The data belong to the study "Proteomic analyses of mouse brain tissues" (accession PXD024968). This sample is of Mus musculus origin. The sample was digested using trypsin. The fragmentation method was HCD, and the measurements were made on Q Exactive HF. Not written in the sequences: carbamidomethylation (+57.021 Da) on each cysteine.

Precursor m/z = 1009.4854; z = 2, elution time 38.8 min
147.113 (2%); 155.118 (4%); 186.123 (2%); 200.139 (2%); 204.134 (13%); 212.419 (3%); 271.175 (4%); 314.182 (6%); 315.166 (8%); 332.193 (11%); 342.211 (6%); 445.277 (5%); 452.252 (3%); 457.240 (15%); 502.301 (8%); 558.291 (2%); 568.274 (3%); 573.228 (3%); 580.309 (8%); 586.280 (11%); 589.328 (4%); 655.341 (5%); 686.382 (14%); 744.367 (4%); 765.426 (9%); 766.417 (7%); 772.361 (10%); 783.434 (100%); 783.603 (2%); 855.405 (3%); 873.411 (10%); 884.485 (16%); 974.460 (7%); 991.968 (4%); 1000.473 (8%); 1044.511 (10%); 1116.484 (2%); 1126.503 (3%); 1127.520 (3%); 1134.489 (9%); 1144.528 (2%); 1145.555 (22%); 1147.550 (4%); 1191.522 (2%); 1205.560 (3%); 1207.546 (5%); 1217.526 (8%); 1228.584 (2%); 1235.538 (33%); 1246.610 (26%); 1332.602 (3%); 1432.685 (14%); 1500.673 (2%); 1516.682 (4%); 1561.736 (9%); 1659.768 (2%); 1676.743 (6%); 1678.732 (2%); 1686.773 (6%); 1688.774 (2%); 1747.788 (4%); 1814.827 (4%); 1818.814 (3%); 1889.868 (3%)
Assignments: {"y1": 147.11, "y2-H2O": 186.12, "b2": 200.14, "y2": 204.13, "b3": 271.18, "y3-H2O": 314.18, "y3-NH3": 315.17, "y3": 332.19, "b4": 342.21, "y4": 445.28, "int PPSGL": 452.25, "b5": 457.24, "y5": 502.30, "a6": 558.29, "b6-H2O": 568.27, "int PPSGLQ": 580.31, "b6": 586.28, "y6": 589.33, "y7": 686.38, "a7": 744.37, "y8-H2O": 765.43, "y8-NH3": 766.42, "b7": 772.36, "y8": 783.43, "b8-H2O": 855.41, "b8": 873.41, "y9": 884.49, "b9": 974.46, "parent-H2O^2+": 1000.47, "y10": 1044.51, "b10-H2O": 1116.48, "b10": 1134.49, "y11": 1145.56, "a11": 1207.55, "b11-H2O": 1217.53, "y12-H2O": 1228.58, "b11": 1235.54, "y12": 1246.61, "b12": 1332.60, "y13": 1432.69, "b14": 1516.68, "y14": 1561.74, "y15": 1676.74, "b16": 1686.77, "y16": 1747.79, "b17": 1814.83, "y17": 1818.81, "y18": 1889.87}
Possible identities:
1. KAAADEWTTCTPPSGLQGK: 99%
Modified residues: only the fixed ones
Molecular formula: C86H136N24O30S
Mass error: -0.6 ppm
Explained intensity: 91%
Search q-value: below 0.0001
Protein: Titin (Ttn, A2ASS6)
Location: 26832-26850
Organism: Mus musculus
Observed mass: 2016.956 Da
Order not shown by the fragments: none